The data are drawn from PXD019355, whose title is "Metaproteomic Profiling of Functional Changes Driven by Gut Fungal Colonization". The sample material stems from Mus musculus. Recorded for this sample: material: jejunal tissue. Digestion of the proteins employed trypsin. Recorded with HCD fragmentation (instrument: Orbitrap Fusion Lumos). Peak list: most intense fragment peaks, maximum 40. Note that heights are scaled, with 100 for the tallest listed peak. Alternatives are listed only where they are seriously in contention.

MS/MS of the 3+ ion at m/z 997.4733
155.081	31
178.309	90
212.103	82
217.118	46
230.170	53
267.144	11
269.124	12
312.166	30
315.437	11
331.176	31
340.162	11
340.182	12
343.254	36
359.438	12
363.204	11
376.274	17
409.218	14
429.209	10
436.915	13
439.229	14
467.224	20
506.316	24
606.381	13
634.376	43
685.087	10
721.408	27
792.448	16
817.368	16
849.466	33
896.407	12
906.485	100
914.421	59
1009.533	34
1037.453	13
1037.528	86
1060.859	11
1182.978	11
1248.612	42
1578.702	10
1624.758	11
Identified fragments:
y2 +PT	217.118
y10	817.368
y11 +P	914.421
b1 +[+229.1629]-L	343.254
b2 +Y	506.316
b3 +Q	634.376
b4 +S	721.408
b5 +A	792.448
b6 +G	849.466
b7 +G	906.485
b8 +M	1037.528
b11 +PGG	1248.612
y11-H2O	896.407
a3	606.381
a8	1009.533
internal-PG	155.081
internal-PGG	212.103
internal-PGGG	269.124
internal-PGGGA	340.162
internal-PPSGGA	467.224
cleaved tag	230.170
Call: [+229.1629]-LYQSAGGMPGGMPGGFPGGGAPPSGGASSGPT
Match confidence: probable, 90%
Close rivals: -
Intensity explained: 70% | Backbone bonds with an ion: 12 of 31 | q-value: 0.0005 | Protein's organism: Mus musculus | Neutral mass: 2989.398 Da | Termini: one end was not made by the enzyme